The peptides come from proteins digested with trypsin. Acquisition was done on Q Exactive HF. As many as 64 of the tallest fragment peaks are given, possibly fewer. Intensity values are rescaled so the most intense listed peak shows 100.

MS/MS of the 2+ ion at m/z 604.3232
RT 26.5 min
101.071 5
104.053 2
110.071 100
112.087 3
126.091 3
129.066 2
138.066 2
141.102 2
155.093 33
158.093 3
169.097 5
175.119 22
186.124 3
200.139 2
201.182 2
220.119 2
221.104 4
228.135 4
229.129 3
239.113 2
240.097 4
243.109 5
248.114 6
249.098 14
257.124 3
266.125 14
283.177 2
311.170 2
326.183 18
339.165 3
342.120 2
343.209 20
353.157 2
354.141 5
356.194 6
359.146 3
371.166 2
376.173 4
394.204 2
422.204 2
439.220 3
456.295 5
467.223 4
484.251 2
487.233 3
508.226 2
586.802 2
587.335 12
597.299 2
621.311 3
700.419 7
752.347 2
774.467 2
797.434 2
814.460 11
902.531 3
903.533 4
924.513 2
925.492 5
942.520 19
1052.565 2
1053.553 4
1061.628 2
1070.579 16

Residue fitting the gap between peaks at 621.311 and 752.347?
The residue matching the gap of 131.036 is methionine (M), residue mass 131.040.

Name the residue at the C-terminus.
Arginine (R)

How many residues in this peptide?
Residues: 10.

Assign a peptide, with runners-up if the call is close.
  HQQNIMIPAR (firm, 99%)

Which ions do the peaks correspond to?
imm Q 101.071, imm M 104.053, imm H 110.071, imm R-NH3 112.087, internal PA-CO 141.102, y_1-NH3 158.093, internal PA 169.097, y_1 175.119, internal NI-CO 200.139, internal NI 228.135, y_2-NH3 229.129, internal QN 243.109, b_2-H2O 248.114, b_2-NH3 249.098, internal QQ 257.124, b_2 266.125, y_3-NH3 326.183, y_3 343.209, internal QNI 356.194, internal QQN 371.166, b_3-H2O 376.173, y_4 456.295, internal QQNI 484.251, internal QNIM 487.233, b_4 508.226, y_5 587.335, b_5 621.311, y_6 700.419, b_6 752.347, y_7-NH3 797.434, y_7 814.460, y_8-NH3 925.492, y_8 942.520, y_9-NH3 1053.553, y_9 1070.579

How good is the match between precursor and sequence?
The calculated value is m/z 604.3219, and the resulting error is +2.2 ppm.

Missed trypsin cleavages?
Count: 0.